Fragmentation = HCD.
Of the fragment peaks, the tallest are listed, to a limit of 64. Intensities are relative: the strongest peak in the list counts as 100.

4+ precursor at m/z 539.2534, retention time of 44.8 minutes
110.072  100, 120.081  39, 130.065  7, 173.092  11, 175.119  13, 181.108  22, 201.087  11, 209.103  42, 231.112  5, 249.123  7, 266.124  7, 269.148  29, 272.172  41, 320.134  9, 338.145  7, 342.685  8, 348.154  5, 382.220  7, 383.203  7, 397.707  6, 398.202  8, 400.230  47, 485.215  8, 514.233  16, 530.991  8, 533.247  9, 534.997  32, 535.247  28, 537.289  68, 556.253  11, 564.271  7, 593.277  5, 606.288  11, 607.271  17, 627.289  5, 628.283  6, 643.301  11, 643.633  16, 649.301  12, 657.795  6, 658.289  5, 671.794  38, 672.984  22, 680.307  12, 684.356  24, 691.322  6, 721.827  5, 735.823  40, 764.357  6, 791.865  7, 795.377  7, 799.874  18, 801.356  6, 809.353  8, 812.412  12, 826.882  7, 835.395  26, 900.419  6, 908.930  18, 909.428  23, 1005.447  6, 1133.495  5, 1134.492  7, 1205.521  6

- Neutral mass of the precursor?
  By the relation M = (m/z − 1.00728) × 4, M is 2152.984 Da.

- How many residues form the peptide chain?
  Residue count: 17.

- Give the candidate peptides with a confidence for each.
  HAEFAAERDWEQFHQPR (99%)

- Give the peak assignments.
  175.12 y1
272.17 y2
400.23 y3
537.29 y4
269.15 y4(2+)
684.36 y5
342.69 y5(2+)
812.41 y6
564.27 y8(2+)
764.36 y11(2+)
799.87 y12(2+)
835.40 y13(2+)
908.93 y14(2+)
606.29 y14(3+)
649.30 y15(3+)
672.98 y16(3+)
209.10 b2
338.15 b3
485.22 b4
556.25 b5
627.29 b6
514.23 b9(2+)
607.27 b10(2+)
671.79 b11(2+)
735.82 b12(2+)
809.35 b13(2+)
628.28 b15(3+)
382.22 y3-H2O
383.20 y3-NH3
398.20 y6-NH3(2+)
691.32 y10-NH3(2+)
826.88 y13-NH3(2+)
900.42 y14-NH3(2+)
320.13 b3-H2O
181.11 a2
535.00 precursor-NH3(4+)
173.09 internal-AE-CO
201.09 internal-AE
266.12 internal-HQ
348.15 internal-AEF
110.07 immonium H
120.08 immonium F
535.25 precursor-NH3(4+)+i
909.43 y14(2+)+i